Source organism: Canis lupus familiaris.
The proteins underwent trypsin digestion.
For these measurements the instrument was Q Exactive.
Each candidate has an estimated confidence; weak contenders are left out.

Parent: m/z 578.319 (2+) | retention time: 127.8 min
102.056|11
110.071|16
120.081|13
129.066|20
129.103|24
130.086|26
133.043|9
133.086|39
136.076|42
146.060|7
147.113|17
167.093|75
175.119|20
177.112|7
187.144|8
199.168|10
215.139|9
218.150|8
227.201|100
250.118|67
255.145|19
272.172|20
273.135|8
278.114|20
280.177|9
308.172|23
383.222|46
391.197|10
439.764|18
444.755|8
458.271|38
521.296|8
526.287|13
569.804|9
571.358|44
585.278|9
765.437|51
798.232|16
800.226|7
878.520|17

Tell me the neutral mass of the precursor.
Mass (neutral) 1154.623 Da, computed as (m/z − 1.00728) × 2.

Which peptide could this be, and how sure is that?
1. NYLH[Carbamidomethyl]LSVPR, 90%

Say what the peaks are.
a2 = 250.118, y6 = 765.437, y6²⁺ = 383.222, y5 = 571.358, Imm-Y = 136.076, y4 = 458.271, int(LH[Carbamidomethyl]) = 308.172, b2 = 278.114, y2 = 272.172, y1 = 175.119, y2-NH3 = 255.145, y7²⁺ = 439.764, y7 = 878.520, Imm-H = 110.071, b3 = 391.197, b4 = 585.278, int(LH[Carbamidomethyl]-CO) = 280.177, precursor-NH3²⁺ = 569.804, y8²⁺ = 521.296

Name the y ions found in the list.
y1, y2, y4, y5, y6, y7 and y8.

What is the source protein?
Complement C3 (C3, Q2UVX4, Bos taurus), residues 452 to 460 (shared; other genes: 1).

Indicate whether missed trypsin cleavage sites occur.
The peptide contains none.